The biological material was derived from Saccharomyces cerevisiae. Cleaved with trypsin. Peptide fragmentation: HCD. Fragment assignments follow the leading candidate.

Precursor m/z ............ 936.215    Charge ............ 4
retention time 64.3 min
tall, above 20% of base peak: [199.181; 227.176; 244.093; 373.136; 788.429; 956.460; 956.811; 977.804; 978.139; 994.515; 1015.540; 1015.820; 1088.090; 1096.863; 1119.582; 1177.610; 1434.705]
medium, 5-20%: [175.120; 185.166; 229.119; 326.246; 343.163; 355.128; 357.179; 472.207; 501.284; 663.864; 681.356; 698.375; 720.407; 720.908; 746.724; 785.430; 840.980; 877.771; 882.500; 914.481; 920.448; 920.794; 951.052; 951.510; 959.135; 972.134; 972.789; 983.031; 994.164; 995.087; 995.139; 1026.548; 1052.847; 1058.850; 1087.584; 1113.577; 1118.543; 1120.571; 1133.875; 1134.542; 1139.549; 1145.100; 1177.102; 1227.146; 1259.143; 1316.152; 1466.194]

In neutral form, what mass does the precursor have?
By the relation M = (m/z − 1.00728) × 4, M is 3740.831 Da.

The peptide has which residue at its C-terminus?
Arginine (R).

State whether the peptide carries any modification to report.
Yes. Mods: oxidation on M17.

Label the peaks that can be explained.
175.12 y1; 788.43 y7; 1113.58 y10; 663.86 y12(2+); 720.41 y13(2+); 840.98 y15(2+); 914.48 y16(2+); 983.03 y17(2+); 1026.55 y18(2+); 1119.58 y19(2+); 746.72 y19(3+); 1177.10 y20(2+); 920.45 y23(3+); 1466.19 y25(2+); 977.80 y25(3+); 1139.55 y29(3+); 227.18 b2; 326.25 b3; 698.38 b6; 882.50 y16-CH4SO(2+); 1087.58 y19-CH4SO(2+); 1145.10 y20-CH4SO(2+); 681.36 b6-NH3; 199.18 a2; 343.16 int(VEN); 355.13 int(ENE-H2O); 357.18 int(NEI); 373.14 int(ENE); 472.21 int(VENE); 720.91 y13(2+) iso1; 978.14 y25(3+) iso1; 1088.09 y19-CH4SO(2+) iso1; 1177.61 y20(2+) iso1

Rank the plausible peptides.
ILVENEIGDENYDWSHM(ox)LQIGRPLDGESVIQR
Match probability: 99%
Other contenders: none

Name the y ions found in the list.
y1, y7, y10, y12, y13, y15, y16, y17, y18, y19, y20, y23, y25 and y29.